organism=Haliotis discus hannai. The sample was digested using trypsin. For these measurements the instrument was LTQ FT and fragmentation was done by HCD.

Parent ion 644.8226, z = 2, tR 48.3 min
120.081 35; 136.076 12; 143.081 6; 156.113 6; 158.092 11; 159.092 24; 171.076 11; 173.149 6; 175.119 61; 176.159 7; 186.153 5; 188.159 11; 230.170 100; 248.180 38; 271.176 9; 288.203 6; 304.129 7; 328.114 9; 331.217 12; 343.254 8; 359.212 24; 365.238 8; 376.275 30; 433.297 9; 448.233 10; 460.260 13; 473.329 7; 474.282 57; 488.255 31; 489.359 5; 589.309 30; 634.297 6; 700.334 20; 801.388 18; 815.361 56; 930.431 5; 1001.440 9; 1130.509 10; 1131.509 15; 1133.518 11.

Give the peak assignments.
158.092 (y1-NH3), 159.092 (Imm-W), 175.119 (y1), 230.170 (tag ion), 271.176 (y2-NH3), 288.203 (y2), 328.114 (internal PDD), 331.217 (a1), 359.212 (b1), 460.260 (a2), 474.282 (y3), 488.255 (b2), 589.309 (y4), 700.334 (b4), 801.388 (y6), 815.361 (b5), 930.431 (y7), 1001.440 (b6)

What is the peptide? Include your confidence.
[TMT6plex]-EEPDDWLR
Confidence: secure

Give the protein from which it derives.
Alpha-1,4 glucan phosphorylase (Pyg, A0A4P2VS78), residues 179 to 186.